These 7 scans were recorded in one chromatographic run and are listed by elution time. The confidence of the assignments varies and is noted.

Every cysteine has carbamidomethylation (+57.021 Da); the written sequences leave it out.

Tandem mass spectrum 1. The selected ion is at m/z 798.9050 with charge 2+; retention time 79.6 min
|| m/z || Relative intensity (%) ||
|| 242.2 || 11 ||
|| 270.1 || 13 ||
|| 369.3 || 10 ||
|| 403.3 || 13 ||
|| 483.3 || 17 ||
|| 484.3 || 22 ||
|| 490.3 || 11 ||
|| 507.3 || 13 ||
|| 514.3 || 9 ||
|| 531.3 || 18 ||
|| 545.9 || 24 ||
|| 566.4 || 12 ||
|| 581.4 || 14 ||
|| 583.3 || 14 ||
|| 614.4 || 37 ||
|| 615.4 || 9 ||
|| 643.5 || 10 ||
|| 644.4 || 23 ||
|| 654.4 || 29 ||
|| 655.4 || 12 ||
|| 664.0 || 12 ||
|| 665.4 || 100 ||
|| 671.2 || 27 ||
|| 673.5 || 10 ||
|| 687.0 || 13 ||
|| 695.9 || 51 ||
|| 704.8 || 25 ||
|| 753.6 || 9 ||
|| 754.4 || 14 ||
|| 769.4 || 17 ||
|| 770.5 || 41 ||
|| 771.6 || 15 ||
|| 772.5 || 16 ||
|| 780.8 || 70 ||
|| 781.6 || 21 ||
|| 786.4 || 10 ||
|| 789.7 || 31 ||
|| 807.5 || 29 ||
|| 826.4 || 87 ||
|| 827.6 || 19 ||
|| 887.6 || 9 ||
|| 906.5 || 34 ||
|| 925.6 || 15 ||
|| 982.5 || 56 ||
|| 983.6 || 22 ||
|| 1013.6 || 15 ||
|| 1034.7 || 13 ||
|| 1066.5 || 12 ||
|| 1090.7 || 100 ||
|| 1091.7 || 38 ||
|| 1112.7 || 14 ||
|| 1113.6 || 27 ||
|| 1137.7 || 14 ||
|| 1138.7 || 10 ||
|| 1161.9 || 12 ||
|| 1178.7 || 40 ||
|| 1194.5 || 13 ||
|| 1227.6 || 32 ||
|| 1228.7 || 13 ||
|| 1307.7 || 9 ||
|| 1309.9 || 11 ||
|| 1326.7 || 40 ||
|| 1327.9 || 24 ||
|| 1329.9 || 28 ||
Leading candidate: TSTESGQVYLQFTK(+8)
Reliability: 0.99
Peaks accounted for: y3 403.3 | y4-NH3 514.3 | y4 531.3 | y5 644.4 | y11(2+) 654.4 | b8-H2O 772.5 | parent-H2O(2+) 789.7 | y6 807.5 | y7 906.5 | y8 1034.7 | b10 1066.5 | y10 1178.7 | b11 1194.5 | y11 1307.7

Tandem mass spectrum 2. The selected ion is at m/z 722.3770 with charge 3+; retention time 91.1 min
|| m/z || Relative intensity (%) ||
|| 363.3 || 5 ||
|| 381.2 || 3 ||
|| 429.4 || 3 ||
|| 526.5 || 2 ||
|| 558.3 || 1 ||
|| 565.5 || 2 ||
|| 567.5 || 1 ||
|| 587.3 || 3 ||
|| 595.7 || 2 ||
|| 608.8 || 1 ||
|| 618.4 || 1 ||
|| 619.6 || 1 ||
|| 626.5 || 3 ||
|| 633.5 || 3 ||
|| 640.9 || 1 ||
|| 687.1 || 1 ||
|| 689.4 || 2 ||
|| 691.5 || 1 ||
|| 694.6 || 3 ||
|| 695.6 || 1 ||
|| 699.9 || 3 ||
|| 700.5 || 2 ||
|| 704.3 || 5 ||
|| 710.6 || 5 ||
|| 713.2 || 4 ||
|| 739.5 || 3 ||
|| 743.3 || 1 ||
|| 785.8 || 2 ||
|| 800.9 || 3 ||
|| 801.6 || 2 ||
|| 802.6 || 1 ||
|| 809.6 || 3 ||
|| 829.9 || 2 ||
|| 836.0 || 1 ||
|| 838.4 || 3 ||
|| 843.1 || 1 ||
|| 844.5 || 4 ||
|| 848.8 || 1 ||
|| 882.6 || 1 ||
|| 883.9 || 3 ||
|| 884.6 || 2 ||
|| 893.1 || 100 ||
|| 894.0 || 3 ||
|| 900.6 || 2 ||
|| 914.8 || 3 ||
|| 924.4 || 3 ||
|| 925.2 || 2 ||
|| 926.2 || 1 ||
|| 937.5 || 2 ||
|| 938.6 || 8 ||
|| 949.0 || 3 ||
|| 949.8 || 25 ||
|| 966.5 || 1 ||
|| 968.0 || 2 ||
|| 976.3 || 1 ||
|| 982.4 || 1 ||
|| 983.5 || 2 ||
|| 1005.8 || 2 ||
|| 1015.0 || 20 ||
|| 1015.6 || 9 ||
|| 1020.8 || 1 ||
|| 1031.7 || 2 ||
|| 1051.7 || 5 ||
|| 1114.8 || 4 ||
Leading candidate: K(+8)MIPSYGESLIEDEK(+8)LMR(+10)
Reliability: 0.99
Peaks accounted for: b3-H2O 363.3 | b3 381.2 | y3 429.4 | y10(2+) 626.5 | y5 694.6 | y5 isotope 695.6 | a6 700.5 | y6 809.6 | y14(2+) 844.5 | y15(2+) 893.1 | y7 938.6 | y16(2+) 949.8 | y17(2+) 1015.0 | y8 1051.7 | b10 1114.8

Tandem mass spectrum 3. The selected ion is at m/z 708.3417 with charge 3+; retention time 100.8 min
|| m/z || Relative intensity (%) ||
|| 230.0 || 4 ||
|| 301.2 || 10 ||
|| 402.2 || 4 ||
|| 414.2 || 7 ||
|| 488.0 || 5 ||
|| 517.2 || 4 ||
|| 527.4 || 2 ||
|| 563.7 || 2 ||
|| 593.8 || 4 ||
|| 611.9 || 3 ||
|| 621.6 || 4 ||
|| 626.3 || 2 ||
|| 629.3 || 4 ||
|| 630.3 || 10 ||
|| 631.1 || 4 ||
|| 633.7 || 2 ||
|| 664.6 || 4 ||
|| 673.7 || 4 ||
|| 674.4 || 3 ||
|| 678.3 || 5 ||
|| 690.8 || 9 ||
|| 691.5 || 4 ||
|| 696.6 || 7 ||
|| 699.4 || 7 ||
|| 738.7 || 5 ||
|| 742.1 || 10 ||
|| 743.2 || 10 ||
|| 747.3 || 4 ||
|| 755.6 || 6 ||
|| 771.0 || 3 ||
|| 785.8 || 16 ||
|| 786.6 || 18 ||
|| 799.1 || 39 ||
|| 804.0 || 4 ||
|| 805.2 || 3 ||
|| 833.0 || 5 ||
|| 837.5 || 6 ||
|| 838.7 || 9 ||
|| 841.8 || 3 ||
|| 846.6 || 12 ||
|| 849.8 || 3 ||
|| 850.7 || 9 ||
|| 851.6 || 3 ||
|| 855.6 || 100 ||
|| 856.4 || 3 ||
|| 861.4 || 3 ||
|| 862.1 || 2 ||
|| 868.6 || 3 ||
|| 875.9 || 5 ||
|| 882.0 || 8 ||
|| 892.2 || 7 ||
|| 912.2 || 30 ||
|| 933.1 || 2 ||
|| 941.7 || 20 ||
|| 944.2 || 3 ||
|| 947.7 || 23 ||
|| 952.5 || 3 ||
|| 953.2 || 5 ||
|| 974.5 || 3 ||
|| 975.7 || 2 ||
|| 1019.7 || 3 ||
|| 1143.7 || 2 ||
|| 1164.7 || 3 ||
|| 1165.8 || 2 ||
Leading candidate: NDAILSDELNHASIIDGCR(+10)
Reliability: 0.99
Peaks accounted for: b2 230.0 | b3 301.2 | y3 402.2 | b4 414.2 | y4 517.2 | b5 527.4 | b11(2+) 611.9 | y5 630.3 | y5 isotope 631.1 | b13(2+) 690.8 | y14(2+) 799.1 | b15(2+) 804.0 | y15-H2O(2+) 846.6 | y15(2+) 855.6 | b16(2+) 861.4 | y16(2+) 912.2 | y17(2+) 947.7

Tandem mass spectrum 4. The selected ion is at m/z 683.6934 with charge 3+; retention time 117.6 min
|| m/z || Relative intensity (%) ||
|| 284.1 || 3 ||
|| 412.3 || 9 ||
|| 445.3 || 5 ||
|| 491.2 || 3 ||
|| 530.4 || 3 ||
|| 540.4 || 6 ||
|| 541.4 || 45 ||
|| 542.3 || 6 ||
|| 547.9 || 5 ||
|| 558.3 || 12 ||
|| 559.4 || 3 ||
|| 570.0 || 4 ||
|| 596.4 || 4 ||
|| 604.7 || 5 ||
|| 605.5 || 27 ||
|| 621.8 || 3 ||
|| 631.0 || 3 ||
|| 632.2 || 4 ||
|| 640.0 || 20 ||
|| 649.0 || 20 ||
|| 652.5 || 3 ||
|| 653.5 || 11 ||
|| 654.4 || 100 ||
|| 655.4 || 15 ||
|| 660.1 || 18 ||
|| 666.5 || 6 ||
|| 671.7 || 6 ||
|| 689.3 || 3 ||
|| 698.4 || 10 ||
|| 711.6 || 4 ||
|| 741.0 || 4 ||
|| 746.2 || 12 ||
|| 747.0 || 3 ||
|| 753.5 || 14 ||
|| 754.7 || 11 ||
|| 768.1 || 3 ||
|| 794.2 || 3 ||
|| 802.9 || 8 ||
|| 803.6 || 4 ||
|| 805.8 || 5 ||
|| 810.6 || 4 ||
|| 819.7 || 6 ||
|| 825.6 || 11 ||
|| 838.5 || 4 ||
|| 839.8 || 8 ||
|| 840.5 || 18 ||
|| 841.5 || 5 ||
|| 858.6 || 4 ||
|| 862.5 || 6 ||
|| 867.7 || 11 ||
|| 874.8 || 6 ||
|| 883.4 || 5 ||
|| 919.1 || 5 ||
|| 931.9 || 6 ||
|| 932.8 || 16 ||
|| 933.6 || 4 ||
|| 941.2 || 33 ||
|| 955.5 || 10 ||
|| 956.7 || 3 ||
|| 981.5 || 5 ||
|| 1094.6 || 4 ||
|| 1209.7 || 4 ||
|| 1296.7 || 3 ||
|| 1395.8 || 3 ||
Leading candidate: APFEIK(+8)DGDLDSVIEQVR(+10)
Reliability: 0.99
Peaks accounted for: y2 284.1 | y3 412.3 | b4 445.3 | b9(2+) 491.2 | b5-H2O 540.4 | y4 541.4 | y4 isotope 542.3 | b10(2+) 547.9 | b5 558.3 | b5 isotope 559.4 | b11-H2O(2+) 596.4 | b11(2+) 605.5 | b12-H2O(2+) 640.0 | b12(2+) 649.0 | y5 654.4 | y5 isotope 655.4 | y17(3+) 660.1 | b13(2+) 698.4 | b14-H2O(2+) or y13(2+) 746.2 | y6 753.5 | y14(2+) 802.9 | a8 838.5 | y7 840.5 | y7 isotope 841.5 | y15(2+) 867.7 | b16(2+) 883.4 | y16(2+) 941.2 | y8 955.5 | y8 isotope 956.7 | b9 981.5 | b10 1094.6 | b11 1209.7 | b12 1296.7 | b13 1395.8

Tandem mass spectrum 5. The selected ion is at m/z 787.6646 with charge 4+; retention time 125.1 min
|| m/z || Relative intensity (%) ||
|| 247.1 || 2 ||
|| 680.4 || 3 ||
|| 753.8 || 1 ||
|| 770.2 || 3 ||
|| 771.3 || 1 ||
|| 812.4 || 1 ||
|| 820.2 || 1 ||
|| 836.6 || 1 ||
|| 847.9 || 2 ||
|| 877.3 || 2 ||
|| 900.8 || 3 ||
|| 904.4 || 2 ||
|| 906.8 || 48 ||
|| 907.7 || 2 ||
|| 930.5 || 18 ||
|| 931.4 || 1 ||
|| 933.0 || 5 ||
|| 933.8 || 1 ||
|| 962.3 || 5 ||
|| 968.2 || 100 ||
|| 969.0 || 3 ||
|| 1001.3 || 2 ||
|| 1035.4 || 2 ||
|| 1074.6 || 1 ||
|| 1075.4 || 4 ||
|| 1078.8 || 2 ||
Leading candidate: FVLAPLTHISSNDDGTISDVELPYIEK(+8)R(+10)
Reliability: 0.80
Alternatives: another sequence or form, 0.20
Peaks accounted for: y15(2+) 877.3 | y24(3+) 906.8 | y25(3+) 930.5 | y26(3+) 968.2

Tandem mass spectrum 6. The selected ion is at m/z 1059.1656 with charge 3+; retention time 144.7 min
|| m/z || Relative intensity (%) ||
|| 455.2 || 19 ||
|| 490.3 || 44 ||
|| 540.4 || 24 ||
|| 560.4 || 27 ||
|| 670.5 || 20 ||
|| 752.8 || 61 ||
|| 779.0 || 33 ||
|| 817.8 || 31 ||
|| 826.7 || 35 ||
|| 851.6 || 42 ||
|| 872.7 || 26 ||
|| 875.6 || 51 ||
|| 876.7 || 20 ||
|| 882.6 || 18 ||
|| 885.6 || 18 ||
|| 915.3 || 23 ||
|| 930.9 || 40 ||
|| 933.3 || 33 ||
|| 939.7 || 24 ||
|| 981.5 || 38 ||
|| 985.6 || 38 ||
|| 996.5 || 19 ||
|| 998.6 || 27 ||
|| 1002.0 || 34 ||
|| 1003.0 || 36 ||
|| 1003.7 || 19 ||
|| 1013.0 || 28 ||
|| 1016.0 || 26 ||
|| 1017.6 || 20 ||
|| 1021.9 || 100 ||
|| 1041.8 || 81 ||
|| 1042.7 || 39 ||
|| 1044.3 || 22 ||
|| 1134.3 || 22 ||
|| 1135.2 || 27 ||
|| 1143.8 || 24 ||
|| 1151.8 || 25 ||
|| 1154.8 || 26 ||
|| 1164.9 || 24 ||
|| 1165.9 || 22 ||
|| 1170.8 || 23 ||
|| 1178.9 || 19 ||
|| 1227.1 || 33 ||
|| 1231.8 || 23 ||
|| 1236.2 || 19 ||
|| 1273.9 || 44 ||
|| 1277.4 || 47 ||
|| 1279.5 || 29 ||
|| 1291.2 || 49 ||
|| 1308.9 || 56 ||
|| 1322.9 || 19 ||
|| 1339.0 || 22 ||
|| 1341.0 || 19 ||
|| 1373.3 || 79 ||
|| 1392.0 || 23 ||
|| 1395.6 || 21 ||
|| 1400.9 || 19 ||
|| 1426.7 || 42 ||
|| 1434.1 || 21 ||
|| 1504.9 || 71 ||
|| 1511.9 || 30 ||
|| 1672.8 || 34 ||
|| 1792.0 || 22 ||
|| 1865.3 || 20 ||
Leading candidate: QTVTSLMEIMYEDMPQNLAEQYEIYK(+8)
Reliability: 0.99
Peaks accounted for: y4 560.4 | y12(2+) 752.8 | y13(2+) 817.8 | y6 851.6 | y14(2+) 875.6 | b15(2+) 885.6 | b9-H2O 985.6 | b9 1003.7 | y16(2+) 1021.9 | y18(2+) 1143.8 | y9 1164.9 | y9 isotope 1165.9 | b21(2+) 1227.1 | y20(2+) 1273.9 | b22(2+) 1308.9 | b23(2+) 1373.3 | b12 1426.7 | b14 1672.8

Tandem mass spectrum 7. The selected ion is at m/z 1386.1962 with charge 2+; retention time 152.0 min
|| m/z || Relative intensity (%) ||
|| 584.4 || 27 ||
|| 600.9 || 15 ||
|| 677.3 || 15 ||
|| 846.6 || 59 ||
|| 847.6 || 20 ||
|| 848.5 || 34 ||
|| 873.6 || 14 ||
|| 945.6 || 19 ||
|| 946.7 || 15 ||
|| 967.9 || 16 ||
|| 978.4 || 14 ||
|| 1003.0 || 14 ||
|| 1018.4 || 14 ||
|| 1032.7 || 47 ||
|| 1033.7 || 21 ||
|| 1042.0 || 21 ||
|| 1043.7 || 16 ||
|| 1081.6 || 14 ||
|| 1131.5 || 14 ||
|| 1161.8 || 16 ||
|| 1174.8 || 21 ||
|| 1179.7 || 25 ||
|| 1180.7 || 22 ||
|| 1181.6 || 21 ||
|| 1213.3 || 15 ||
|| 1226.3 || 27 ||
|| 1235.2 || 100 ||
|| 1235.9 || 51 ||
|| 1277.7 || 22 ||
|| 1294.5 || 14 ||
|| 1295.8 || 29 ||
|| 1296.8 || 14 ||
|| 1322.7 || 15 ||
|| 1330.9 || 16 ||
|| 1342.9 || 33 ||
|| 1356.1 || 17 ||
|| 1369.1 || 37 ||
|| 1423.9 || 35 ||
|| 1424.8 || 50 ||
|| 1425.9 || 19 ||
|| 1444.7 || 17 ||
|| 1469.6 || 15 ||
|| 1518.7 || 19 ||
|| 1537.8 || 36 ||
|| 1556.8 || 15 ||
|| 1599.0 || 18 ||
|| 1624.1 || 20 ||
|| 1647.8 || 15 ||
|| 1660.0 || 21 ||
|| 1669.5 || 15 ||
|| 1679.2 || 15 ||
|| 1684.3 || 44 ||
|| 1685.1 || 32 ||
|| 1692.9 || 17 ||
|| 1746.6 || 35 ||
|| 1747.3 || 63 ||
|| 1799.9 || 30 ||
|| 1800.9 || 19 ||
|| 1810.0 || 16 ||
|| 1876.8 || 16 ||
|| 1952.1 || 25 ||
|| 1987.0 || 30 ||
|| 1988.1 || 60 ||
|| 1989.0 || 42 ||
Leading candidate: GFVPASLISTDFIEDFSVFDGQTIR(+10)
Reliability: 0.90
Peaks accounted for: y5 584.4 | y7 846.6 | y7 isotope 847.6 | y8 945.6 | y8 isotope 946.7 | y9 1032.7 | y9 isotope 1033.7 | y10-H2O 1161.8 | y10 1179.7 | y10 isotope 1180.7 | b12 1235.9 | y11-NH3 1277.7 | b13-H2O 1330.9 | y12 1423.9 | y17 1987.0

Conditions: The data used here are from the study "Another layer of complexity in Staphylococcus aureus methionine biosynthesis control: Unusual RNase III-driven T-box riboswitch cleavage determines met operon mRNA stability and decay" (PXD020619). Taxon: Staphylococcus aureus subsp. aureus str. Newman. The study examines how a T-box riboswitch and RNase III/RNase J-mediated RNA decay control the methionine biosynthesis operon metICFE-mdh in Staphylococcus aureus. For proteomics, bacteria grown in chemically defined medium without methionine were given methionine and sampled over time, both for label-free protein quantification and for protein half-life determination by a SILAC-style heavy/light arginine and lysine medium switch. The digest was prepared with trypsin. Precursors were fragmented using CID. MS2 resolution: low (0.5 m/z tolerance).